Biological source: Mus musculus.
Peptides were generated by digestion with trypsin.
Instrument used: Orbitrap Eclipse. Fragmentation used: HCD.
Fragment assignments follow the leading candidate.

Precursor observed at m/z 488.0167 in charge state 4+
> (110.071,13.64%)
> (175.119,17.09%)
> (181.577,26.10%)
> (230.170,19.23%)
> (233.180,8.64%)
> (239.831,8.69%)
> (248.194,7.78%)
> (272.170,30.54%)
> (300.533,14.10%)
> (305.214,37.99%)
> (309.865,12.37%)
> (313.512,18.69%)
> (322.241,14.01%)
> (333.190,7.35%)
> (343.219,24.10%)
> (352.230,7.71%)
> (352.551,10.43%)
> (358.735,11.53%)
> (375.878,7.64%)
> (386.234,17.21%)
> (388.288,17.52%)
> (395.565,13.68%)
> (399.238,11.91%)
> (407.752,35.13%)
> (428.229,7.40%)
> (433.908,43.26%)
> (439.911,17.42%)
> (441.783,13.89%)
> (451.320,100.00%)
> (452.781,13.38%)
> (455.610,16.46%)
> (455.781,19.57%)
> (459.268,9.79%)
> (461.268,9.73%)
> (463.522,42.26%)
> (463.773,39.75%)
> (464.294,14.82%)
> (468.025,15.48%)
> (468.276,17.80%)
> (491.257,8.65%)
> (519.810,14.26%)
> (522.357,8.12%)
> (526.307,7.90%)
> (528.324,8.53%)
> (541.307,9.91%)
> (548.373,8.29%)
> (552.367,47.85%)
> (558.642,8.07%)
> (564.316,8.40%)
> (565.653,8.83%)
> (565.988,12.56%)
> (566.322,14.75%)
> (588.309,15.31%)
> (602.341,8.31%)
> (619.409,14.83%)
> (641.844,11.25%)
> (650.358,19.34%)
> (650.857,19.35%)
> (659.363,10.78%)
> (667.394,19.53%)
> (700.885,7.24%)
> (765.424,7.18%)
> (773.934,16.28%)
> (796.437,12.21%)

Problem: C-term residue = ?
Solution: Lysine, symbol K.

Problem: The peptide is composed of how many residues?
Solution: Number of residues: 10.

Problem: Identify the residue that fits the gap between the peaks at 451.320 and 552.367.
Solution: Subtraction gives 101.047, which matches the residue mass of threonine (T) (101.048).

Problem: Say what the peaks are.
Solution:
- 451.320: y(1) +K[+304.2071]
- 552.367: y(2) +T
- 667.394: y(3) +D
- 796.437: y(4) +E
- 428.229: b(7)(3+)
- 407.752: b(4)-H3PO4(2+)
- 464.294: b(5)-H3PO4(2+)
- 528.324: b(6)-H3PO4(2+)
- 700.885: b(9)-H3PO4(2+)
- 463.522: parent-H3PO4(4+)
- 650.358: parent(3+)
- 305.214: tag ion
- 463.773: parent-H3PO4(4+)+i

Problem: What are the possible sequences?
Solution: [+304.2071]-RQRS[+79.9663]IQEDTK[+304.2071] (near certain)

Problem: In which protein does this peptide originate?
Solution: EH domain-binding protein 1 (Ehbp1, Q69ZW3), residues 1035 to 1044.

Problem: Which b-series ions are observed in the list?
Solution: b7.

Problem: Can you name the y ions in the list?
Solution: y1, y2, y3 and y4.

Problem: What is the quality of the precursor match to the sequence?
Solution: The mass error is -0.6 ppm, as the calculated m/z is 488.0170.